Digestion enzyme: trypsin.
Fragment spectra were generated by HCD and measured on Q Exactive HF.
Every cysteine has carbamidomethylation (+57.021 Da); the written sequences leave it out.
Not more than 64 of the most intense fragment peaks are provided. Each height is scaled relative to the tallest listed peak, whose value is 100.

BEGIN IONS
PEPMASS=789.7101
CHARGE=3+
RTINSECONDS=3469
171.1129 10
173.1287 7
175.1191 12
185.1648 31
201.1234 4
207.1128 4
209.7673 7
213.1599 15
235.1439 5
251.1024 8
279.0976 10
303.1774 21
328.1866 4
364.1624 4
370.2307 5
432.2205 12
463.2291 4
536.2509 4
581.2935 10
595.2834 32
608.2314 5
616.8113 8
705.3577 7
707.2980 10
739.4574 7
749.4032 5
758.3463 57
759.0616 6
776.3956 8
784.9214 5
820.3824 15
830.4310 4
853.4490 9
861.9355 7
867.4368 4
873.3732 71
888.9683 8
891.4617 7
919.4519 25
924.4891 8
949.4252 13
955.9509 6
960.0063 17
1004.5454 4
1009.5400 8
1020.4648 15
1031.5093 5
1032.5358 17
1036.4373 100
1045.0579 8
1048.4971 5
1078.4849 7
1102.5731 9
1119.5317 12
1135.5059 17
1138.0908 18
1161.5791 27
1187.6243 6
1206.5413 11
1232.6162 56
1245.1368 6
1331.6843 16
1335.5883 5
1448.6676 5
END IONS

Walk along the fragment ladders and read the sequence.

Charge 3+ and m/z 789.7101 put the neutral mass of the precursor at 2366.108 Da.

Start at 19.018 (water plus a proton) and follow the y series from the C-terminus:
y1 175.1191: +156.1013 = R
y2 303.1774: +128.0583 = Q
y3 432.2205: +129.0431 = E
y4 595.2834: +163.0629 = Y
y5 758.3463: +163.0629 = Y
y6 873.3732: +115.0269 = D
y7 1036.4373: +163.0641 = Y
y8 1135.5059: +99.0686 = V
y9 1206.5413: +71.0354 = A
y10 1335.5883: +129.0470 = E
y11 1448.6676: +113.0793 = L/I
Gap between the last y ion and the whole peptide (MH+): 918.45 = an unresolved gap

The b ladder begins at 1.007 (a proton) and is read from the N-terminus:
b2 213.1599: +212.1526 = a mass that would fit L/I + V
b3 328.1866: +115.0267 = D
b? 820.3824: +492.1958 = an unresolved gap
b? 919.4519: +99.0695 = V
b? 1032.5358: +113.0839 = L/I
b? 1161.5791: +129.0433 = E
b? 1232.6162: +71.0371 = A
b? 1331.6843: +99.0681 = V

What the steps support is [212.1526 Da]D[492.1958 Da]VLEAVYDYYEQR; they leave the rest open. Mass does not tell L from I, so L stands for either.

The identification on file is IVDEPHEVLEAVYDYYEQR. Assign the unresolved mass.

Gap 212.1526 -> IV (212.152)
Gap 492.1958 -> EPHE (492.197)
The whole peptide comes to 2366.107 Da, against 2366.108 measured.

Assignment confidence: very high
Assignments:
- 175.1191: y1
- 303.1774: y2
- 432.2205: y3
- 595.2834: y4
- 758.3463: y5
- 873.3732: y6
- 1036.4373: y7
- 1135.5059: y8
- 1206.5413: y9
- 1335.5883: y10
- 1448.6676: y11
- 955.9509: y15 2+
- 1020.4648: y16 2+
- 213.1599: b2
- 328.1866: b3
- 820.3824: b7
- 919.4519: b8
- 1032.5358: b9
- 1161.5791: b10
- 581.2935: b10 2+
- 1232.6162: b11
- 616.8113: b11 2+
- 1331.6843: b12
- 185.1648: a2
- 891.4617: a8
- 1004.5454: a9
- 171.1129: int(AV)
- 251.1024: int(YD-CO)
- 279.0976: int(YD)
- 364.1624: int(EPH)
- 463.2291: int(PHEV)
- 705.3577: int(PHEVLE)